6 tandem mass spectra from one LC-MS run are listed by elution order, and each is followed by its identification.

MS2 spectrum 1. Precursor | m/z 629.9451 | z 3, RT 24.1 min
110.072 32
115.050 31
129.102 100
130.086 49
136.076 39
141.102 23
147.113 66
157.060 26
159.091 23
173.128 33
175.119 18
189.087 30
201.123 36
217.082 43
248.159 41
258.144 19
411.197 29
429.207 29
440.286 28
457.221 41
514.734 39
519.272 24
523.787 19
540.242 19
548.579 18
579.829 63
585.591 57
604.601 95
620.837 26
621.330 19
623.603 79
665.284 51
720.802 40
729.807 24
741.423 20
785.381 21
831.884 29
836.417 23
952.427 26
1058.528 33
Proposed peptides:
  EGK(+114.04)EWDDGAEHDGVTK at M+1 | 99%
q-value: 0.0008
What each peak is:
110.07 → imm(H)
129.10 → y1-H2O
130.09 → y1-NH3
147.11 → y1
159.09 → imm(W)
173.13 → internal VT-CO
201.12 → internal VT
248.16 → y2
258.14 → internal GVT
411.20 → b3-H2O
429.21 → b3
457.22 → y9²⁺
514.73 → y10²⁺
519.27 → y5
540.24 → b4-H2O
623.60 → precursor-H2O³⁺
665.28 → y12²⁺
720.80 → y13-H2O²⁺
729.81 → y13²⁺
785.38 → y7

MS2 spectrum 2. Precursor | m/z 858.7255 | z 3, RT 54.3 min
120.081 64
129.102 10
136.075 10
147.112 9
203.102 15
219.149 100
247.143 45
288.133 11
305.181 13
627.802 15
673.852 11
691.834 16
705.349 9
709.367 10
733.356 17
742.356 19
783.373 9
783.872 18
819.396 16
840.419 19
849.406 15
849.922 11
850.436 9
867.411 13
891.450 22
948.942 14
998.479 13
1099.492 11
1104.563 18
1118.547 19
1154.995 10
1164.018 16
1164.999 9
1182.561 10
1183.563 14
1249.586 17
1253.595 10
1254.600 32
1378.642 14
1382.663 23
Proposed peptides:
  FVEDGEYGNALEMGK(+114.04)NSNQAGTK at M+1 | 99%
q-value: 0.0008
What each peak is:
120.08 → imm(F)
129.10 → y1-H2O
136.08 → imm(Y)
147.11 → y1
219.15 → a2
247.14 → b2
305.18 → y3
705.35 → y7
819.40 → y8
867.41 → y16²⁺
948.94 → y17²⁺
1118.55 → y10
1155.00 → b21-NH3²⁺
1164.02 → y21²⁺
1249.59 → y11
1378.64 → y12

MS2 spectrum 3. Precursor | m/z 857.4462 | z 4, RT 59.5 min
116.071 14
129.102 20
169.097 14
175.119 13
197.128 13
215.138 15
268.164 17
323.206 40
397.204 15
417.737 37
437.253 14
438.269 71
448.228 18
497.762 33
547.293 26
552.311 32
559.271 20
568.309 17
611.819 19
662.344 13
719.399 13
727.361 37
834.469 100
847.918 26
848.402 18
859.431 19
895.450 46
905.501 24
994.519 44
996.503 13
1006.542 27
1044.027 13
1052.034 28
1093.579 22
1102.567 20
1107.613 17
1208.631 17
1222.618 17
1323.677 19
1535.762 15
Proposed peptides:
  KEEATPAPAVVETPVK(+114.04)EPETTTTAPVAEPPKP at M+1 | 90%
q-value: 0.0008
What each peak is:
116.07 → y1
169.10 → internal PA
197.13 → internal PV
268.16 → internal PAV
323.21 → y3-H2O
397.20 → internal PVAE
417.74 → y8²⁺
438.27 → y4
448.23 → b9²⁺
497.76 → b10²⁺
547.29 → b11²⁺
559.27 → b5
568.31 → internal PVK(+114.04)E
611.82 → b12²⁺
662.34 → b13²⁺
719.40 → y7-H2O
727.36 → b7
834.47 → y8
895.45 → b9
905.50 → y9
994.52 → b10
1006.54 → y10
1052.03 → y19²⁺
1093.58 → b11
1102.57 → y20²⁺
1107.61 → y11
1208.63 → y12
1222.62 → b12
1323.68 → b13

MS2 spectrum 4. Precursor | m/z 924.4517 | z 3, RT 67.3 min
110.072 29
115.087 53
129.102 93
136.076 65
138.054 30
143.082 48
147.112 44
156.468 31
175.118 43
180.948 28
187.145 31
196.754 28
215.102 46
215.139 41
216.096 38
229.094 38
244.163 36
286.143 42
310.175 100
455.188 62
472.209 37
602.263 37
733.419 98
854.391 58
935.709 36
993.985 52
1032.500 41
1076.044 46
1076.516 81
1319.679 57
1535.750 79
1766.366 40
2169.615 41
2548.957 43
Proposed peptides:
  AATNNFSSDNIVSESGEK(+114.04)APNLVYK at M+2 | 85%
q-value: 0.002
What each peak is:
115.09 → a2
129.10 → y1-H2O
136.08 → imm(Y)
143.08 → b2
147.11 → y1
216.10 → internal TN
310.18 → y2
455.19 → b5-NH3
472.21 → b5
602.26 → b6-NH3
733.42 → y6
1032.50 → y18²⁺
1076.04 → y19²⁺
1319.68 → y11
1535.75 → y13

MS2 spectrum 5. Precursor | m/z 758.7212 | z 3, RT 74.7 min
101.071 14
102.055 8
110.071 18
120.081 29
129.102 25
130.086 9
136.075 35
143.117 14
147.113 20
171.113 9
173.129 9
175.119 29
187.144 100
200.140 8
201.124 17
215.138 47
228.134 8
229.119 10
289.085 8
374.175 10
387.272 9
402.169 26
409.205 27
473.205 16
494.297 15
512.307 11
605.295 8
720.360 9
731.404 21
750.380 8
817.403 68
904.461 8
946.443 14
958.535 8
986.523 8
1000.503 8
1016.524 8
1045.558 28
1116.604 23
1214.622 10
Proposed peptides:
  TLTGK(+114.04)EIEIDIEPTDTIDR at M+1 | 90%
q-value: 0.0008
What each peak is:
102.06 → imm(E)
175.12 → y1
187.14 → a2
201.12 → internal ID-CO
215.14 → b2
229.12 → internal ID
409.21 → y7²⁺
817.40 → y7
946.44 → y8
1214.62 → b10

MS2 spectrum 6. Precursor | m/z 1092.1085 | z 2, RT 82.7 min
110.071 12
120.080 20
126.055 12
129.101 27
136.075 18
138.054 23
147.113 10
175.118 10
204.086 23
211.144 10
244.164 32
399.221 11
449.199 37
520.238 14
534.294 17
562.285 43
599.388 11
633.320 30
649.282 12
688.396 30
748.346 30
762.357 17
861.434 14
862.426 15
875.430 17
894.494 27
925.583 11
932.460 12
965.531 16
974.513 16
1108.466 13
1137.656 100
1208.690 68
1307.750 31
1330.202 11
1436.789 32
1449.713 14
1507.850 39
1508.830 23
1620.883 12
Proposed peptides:
  LIDGYLAEVAPDVNLK(+114.04)LPK at M+1 | 99%
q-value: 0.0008
What each peak is:
129.10 → y1-H2O
136.08 → imm(Y)
147.11 → y1
211.14 → internal LP
244.16 → y2
399.22 → b4
449.20 → internal IDGY
562.29 → b5
599.39 → y4
875.43 → b8
925.58 → y7
974.51 → b9
1137.66 → y9
1208.69 → y10
1307.75 → y11
1436.79 → y12
1507.85 → y13

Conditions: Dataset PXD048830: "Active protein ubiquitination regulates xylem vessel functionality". Material from Arabidopsis thaliana was analysed. Urea lysis, filter-aided trypsin digestion, K-ε-GG immunoaffinity enrichment of ubiquitinated peptides, label-free; EASY-nLC 1200 C18 115 min gradient, Q Exactive Plus, data-dependent TOP15. Experimental condition: material: seedling; treatment: dexamethasone (DEX); dose: 10 uM; time: 6 h; medium: Murashige and Skoog medium; extract: ubiquitin remnant (K-ε-GG) peptide immunoprecipitation. Proteolysis was carried out with trypsin. MS2 spectra: HCD, acquired on Q Exactive Plus.